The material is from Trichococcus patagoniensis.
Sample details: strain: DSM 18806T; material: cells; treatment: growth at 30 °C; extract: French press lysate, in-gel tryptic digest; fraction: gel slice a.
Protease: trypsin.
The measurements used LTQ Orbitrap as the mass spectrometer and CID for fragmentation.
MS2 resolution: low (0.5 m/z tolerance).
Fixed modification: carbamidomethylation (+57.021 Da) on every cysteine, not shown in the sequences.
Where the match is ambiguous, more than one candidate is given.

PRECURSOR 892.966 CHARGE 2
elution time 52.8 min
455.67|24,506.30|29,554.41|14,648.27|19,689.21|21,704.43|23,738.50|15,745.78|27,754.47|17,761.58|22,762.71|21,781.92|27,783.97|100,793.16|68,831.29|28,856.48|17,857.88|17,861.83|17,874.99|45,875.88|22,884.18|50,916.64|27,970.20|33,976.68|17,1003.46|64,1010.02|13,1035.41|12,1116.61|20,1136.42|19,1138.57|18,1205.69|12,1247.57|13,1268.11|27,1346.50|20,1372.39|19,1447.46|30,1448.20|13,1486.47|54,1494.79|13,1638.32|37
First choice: AEHTDDIIELMGTVLK (99%)
Modified residues: none; Chemical formula: C77H129N19O27S; Theoretical neutral mass: 1783.9026 Da; Share of listed intensity explained: 40%; Bond coverage: 7 of 15; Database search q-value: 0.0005; From protein: DhaL domain-containing protein (C8U37_12628, A0A2T5IAE7); Location: 148-163; Observed mass: 1783.917 Da
Peak identities:
455.67|24 unknown,506.30|29 unknown,554.41|14 unknown,648.27|19 y6,689.21|21 unknown,704.43|23 unknown,738.50|15 unknown,745.78|27 unknown,754.47|17 unknown,761.58|22 unknown,762.71|21 unknown,781.92|27 b7,783.97|100 y14-H2O++,793.16|68 y14++,831.29|28 unknown,856.48|17 unknown,857.88|17 unknown,861.83|17 unknown,874.99|45 unknown,875.88|22 unknown,884.18|50 p-H2O++,916.64|27 unknown,970.20|33 unknown,976.68|17 unknown,1003.46|64 y9,1010.02|13 unknown,1035.41|12 unknown,1116.61|20 y10,1136.42|19 unknown,1138.57|18 unknown,1205.69|12 unknown,1247.57|13 unknown,1268.11|27 unknown,1346.50|20 y12,1372.39|19 unknown,1447.46|30 y13,1448.20|13 unknown,1486.47|54 unknown,1494.79|13 unknown,1638.32|37 b15